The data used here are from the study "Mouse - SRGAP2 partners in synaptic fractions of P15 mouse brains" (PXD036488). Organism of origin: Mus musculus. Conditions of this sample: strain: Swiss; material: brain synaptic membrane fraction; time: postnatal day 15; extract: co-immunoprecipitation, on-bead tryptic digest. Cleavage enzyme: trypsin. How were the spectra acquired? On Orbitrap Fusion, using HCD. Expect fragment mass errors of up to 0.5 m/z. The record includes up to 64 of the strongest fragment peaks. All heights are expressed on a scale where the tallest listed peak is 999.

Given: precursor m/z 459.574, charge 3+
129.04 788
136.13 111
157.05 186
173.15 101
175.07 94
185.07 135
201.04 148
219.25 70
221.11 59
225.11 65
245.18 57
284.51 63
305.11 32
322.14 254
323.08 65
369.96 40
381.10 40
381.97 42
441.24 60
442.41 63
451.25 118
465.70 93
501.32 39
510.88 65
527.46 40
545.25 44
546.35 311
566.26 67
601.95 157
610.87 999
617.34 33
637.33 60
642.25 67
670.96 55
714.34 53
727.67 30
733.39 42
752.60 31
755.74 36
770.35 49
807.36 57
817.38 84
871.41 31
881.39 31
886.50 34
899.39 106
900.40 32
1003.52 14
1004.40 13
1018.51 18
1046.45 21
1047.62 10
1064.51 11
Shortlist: {"VGQRGSGLSMSAAR": "probable, 95%"}
Modifications: none
Elemental formula: C54H97N21O19S
Theoretical neutral mass: 1375.6990 Da
Matched intensity: 57%
Cleavages seen: 6 of 13
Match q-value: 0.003
Protein: Nuclear receptor corepressor 2 (Ncor2, Q9WU42)
Residues: 354-367
Protein's organism: Mus musculus
Measured neutral mass: 1375.700 Da
Order not shown by the fragments: V1-G2, G5-G7, L8-A12
Fragment annotation:
129.04	a2+
157.05	b2+
175.07	y1+
221.11	b4++
322.14	b7++
441.24	b4+
546.35	y11++
566.26	b12++
601.95	b13++ or y12-H2O++
610.87	y12++
642.25	b7+